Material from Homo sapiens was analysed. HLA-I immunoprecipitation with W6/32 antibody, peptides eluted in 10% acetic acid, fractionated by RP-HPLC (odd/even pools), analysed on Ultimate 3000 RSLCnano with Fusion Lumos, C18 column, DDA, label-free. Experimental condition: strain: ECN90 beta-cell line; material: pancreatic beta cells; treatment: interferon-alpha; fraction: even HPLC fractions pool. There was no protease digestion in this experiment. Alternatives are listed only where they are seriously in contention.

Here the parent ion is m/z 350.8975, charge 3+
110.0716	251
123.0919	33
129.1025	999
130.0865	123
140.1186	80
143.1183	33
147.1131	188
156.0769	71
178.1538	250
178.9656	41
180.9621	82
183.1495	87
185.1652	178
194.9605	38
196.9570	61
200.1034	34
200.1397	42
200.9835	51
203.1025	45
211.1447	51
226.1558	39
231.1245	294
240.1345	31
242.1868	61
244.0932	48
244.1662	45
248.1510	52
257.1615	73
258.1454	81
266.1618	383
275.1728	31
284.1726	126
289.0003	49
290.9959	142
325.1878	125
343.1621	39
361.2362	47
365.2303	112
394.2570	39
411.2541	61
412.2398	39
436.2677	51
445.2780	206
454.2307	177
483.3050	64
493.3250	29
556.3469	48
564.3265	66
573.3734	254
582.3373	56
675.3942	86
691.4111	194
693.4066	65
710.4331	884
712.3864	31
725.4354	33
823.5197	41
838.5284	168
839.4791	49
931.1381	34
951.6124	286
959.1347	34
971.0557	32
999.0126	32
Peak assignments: 129.1025 y1-H2O | 710.4331 y6 | 951.6124 y8 | 573.3734 y5 | 110.0716 imm. H | 445.2780 y4 | 147.1131 y1 | 185.1652 a2 | 838.5284 y7 | 130.0865 y1-NH3 | 365.2303 internal HKV | 258.1454 y2-NH3 | 257.1615 y2-H2O | 693.4066 y6-NH3 | 411.2541 y7-NH3++ | 436.2677 internal HKVA | 556.3469 y5-NH3 | 394.2570 internal KHK | 275.1728 y2 | 493.3250 internal KHKV
Candidate peptides:
1. VLKHKVAQK - 99%
Molecular formula: C48H87N15O11
Monoisotopic mass: 1049.6709 Da
Share of listed intensity explained: 54%
Backbone bonds with an ion: 7 of 8
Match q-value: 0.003
Protein match: Translocon-associated protein subunit gamma (SSR3, Q9UNL2)
Protein positions: 83-91
Observed mass: 1049.671 Da
Stretches of unproven order: V6-A7